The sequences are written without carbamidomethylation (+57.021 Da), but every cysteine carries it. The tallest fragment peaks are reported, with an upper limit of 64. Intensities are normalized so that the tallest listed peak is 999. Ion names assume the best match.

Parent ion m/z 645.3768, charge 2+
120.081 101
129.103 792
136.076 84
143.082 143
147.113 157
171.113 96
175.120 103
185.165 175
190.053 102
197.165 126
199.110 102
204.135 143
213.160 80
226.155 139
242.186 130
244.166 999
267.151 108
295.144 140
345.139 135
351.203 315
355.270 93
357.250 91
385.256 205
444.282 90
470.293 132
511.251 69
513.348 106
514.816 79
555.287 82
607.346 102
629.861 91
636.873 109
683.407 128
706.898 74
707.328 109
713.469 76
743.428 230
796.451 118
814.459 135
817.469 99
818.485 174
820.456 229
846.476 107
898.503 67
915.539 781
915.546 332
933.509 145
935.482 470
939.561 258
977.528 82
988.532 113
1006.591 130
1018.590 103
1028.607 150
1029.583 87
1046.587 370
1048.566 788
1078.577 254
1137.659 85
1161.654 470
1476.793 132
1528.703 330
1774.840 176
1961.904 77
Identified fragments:
244.166  y2
129.103  y1-H2O
1048.566  y9
935.482  y8
1161.654  y10
1046.587  b9
820.456  y7
147.113  y1
933.509  b8
226.155  y2-H2O
470.293  b4
242.186  b2
683.407  b6
846.476  b7
1018.590  a9
607.346  y5
355.270  b3
357.250  y3
444.282  y4
136.076  immonium Y
Sequences that fit:
- KLIDNVYSLPK (99%)
Matched intensity: 46%
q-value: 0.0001
Source protein: glutathione transferase (LOC113497263, A0A7E5VWQ0)
Location: 182-192
Precursor neutral mass: 1288.739 Da
Stretches of unproven order: N5-V6

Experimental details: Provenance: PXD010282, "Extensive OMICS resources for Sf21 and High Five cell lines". Species in the dataset: Spodoptera frugiperda and Trichoplusia ni. Sample details: strain: High Five; material: cells; extract: tryptic peptides, high pH reversed-phase prefractionated; method: MaxQuant Andromeda peak list, HCD FTMS. Digestion of the proteins employed trypsin. The software merged each recognised isotope cluster into one peak at charge 1.